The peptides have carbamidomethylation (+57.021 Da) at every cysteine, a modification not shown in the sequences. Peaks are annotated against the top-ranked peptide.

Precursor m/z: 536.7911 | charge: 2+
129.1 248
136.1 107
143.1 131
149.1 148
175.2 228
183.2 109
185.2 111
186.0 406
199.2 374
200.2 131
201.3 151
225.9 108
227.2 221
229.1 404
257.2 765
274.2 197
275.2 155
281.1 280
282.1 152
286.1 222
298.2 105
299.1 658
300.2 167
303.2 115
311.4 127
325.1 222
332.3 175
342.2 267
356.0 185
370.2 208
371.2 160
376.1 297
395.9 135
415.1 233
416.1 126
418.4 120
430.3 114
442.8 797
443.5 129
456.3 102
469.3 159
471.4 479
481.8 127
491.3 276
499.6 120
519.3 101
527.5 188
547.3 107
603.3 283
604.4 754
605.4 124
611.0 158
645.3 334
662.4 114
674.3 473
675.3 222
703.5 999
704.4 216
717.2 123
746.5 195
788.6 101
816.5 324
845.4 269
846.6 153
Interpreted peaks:
b2	129.1
y1	175.2
b3	186.0
b4	257.2
b5	370.2
b6	469.3
y4	491.3
y5	604.4
y5 13C	605.4
y6	703.5
y6 13C	704.4
y7	816.5
Candidate peptides:
1. AGGAIVIDNSR	99%
Modified residues: none
Molecular formula: C44H77N15O16
Precursor mass error: +0.3 ppm
Explained intensity: 30%
Backbone bonds with an ion: 7 of 10
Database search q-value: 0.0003
Order not fixed by the main ion series: A1-G2, D8-S10

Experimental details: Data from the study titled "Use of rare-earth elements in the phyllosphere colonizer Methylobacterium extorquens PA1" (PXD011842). Organism of origin: Methylorubrum extorquens PA1. Peptides were generated by digestion with trypsin. Recorded with HCD fragmentation (instrument: Orbitrap Fusion). Fragment m/z values are accurate only to about 0.5.